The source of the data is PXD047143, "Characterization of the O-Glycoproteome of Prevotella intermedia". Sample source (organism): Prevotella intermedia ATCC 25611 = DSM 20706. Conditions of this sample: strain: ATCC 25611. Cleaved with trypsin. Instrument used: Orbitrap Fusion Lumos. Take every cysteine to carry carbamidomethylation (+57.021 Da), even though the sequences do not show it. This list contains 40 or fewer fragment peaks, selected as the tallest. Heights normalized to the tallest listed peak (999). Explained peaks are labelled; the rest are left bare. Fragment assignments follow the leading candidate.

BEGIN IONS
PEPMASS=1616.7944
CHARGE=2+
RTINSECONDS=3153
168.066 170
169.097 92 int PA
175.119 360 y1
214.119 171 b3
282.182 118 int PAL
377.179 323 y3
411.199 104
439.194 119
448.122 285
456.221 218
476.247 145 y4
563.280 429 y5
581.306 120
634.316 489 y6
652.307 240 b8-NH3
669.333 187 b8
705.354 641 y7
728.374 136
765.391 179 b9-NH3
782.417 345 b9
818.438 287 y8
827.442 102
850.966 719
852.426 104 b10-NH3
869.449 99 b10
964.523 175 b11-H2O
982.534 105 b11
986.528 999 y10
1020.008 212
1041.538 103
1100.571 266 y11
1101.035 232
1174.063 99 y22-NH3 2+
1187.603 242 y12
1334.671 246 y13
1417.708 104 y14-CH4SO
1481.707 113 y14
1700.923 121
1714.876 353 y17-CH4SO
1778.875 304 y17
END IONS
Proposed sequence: AAALGGNNISIIEDDPSLM(+15.99)FSNPALAASVSDR - secure
PTMs: oxidation on M19; Error: +0.8 ppm; Matched intensity: 73%; Cleavages seen: 18 of 31; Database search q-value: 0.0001; Observed mass: 3231.574 Da; Residues the ladder does not order: L4-N8, I12-D15, P16-L18, P23-A24, S30-D31